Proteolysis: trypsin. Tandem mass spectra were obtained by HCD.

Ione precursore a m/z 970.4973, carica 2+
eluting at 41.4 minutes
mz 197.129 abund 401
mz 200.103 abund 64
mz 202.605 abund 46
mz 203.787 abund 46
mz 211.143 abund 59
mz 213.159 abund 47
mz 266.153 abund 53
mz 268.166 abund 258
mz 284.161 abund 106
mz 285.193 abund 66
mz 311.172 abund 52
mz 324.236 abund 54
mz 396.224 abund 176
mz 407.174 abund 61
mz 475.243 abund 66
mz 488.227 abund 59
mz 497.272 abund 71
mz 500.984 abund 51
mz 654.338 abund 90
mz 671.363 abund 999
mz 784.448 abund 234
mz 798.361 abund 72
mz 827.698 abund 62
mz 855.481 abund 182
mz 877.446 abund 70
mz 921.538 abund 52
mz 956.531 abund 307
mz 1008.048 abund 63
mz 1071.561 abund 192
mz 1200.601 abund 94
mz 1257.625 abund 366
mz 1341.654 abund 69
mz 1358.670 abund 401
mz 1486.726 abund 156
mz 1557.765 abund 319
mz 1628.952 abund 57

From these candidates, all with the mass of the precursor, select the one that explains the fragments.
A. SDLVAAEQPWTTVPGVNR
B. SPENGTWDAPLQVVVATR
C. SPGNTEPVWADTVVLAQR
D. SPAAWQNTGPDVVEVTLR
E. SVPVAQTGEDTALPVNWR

The answer is E, SVPVAQTGEDTALPVNWR. Counting the matched b and y ions gives 0 for A, 0 for B, 0 for C, 0 for D and 13 for E.

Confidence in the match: firm
Marked peaks: internal VP = 197.129; internal AQ = 200.103; internal LP = 211.143; b3-H2O = 266.153; internal PVA = 268.166; b3 = 284.161; internal PVN = 311.172; internal PVAQ = 396.224; y3 = 475.243; internal PVAQT = 497.272; y5-NH3 = 654.338; y5 = 671.363; y6 = 784.448; y7 = 855.481; y16^2+ = 877.446; y8 = 956.531; y9 = 1071.561; y10 = 1200.601; y11 = 1257.625; y12-NH3 = 1341.654; y12 = 1358.670; y13 = 1486.726; y14 = 1557.765